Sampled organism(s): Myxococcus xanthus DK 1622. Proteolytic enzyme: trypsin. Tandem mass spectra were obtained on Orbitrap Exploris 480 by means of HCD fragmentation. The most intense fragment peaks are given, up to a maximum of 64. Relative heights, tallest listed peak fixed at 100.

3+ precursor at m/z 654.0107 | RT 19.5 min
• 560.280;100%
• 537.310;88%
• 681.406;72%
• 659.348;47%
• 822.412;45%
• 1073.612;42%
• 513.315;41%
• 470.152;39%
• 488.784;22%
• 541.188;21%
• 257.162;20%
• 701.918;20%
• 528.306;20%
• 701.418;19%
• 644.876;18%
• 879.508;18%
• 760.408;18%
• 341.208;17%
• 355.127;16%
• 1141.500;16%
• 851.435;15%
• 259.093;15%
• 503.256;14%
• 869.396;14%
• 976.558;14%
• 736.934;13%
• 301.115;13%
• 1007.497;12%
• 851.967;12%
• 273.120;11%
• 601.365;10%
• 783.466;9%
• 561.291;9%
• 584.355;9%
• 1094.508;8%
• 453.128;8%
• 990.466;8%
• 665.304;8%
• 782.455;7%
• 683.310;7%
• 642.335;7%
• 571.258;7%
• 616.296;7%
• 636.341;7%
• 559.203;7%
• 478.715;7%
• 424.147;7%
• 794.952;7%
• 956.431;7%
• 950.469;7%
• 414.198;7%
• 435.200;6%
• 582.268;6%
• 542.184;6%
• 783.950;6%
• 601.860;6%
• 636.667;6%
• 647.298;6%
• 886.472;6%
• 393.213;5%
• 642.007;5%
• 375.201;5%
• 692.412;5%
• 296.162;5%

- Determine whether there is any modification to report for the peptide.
  No modifications to list.

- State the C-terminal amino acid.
  Arginine (R)

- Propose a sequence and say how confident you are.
    EENDALSKPPPTPAPALGR | 0.99

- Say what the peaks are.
  257.162 y5(2+), 259.093 b2, 296.162 internal-PPT, 301.115 internal-NDA, 341.208 y7(2+), 355.127 b3-H2O, 393.213 internal-PPPT, 414.198 internal-NDAL, 435.200 b8-H2O(2+), 470.152 b4-H2O, 488.784 y10(2+), 513.315 y5, 528.306 y11-H2O(2+), 537.310 y11(2+), 541.188 b5-H2O, 559.203 b5, 584.355 y6, 601.365 y12(2+), 644.876 y13(2+), 681.406 y7, 692.412 y14-H2O(2+), 701.418 y14(2+), 701.918 y14(2+) isotope, 736.934 y15(2+), 782.455 y8, 869.396 b8-H2O, 879.508 y9, 976.558 y10, 1073.612 y11
Apparently also in the isolation window: NAHSATTWSGQYVGGAEAR (3+, m/z 654.97): 375.201 y3, 503.256 y5, 560.280 y6, 582.268 b6, 659.348 y7, 683.310 b7, 822.412 y8, 950.469 y9, 956.431 b9, 1007.497 y10, 1141.500 b11